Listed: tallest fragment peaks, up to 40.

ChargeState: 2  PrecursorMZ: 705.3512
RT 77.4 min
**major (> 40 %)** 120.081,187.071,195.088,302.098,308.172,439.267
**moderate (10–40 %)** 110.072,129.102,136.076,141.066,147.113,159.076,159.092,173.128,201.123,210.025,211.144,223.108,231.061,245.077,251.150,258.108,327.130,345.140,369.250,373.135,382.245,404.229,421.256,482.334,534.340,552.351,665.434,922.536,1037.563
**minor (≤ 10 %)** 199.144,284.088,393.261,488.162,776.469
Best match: ADDADEQLLGHLL (confident)
Modified residues: none | Chemical formula: C60H96N16O23 | Calculated monoisotopic mass: 1408.6834 Da | Intensity explained: 65% | Species: Porites lobata | Observed mass: 1408.688 Da | Cleavage: one end was not made by the enzyme | Stretches of unproven order: A1-D2, E6-Q7, H11-L13
Identified fragments: 302.098: b3 | 187.071: b2 | 439.267: y4 | 308.172: int LGH | 195.088: int GH | 159.076: a2 | 552.351: y5 | 421.256: y4-H2O | 1037.563: y9 | 382.245: y3 | 665.434: y6 | 373.135: b4 | 110.072: Imm-H | 251.150: int HL | 922.536: y8 | 345.140: a4 | 231.061: int DD | 245.077: int DE | 258.108: int EQ | 776.469: y7-NH3 | 284.088: b3-H2O | 488.162: b5

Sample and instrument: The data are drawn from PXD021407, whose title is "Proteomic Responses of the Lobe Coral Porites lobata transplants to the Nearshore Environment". The sample was obtained from Porites lobata. Sample details: material: coral fragment; extract: host S9 post-mitochondrial protein fraction, tryptic digest. Protease: trypsin. Which instrument and fragmentation? Q Exactive and HCD.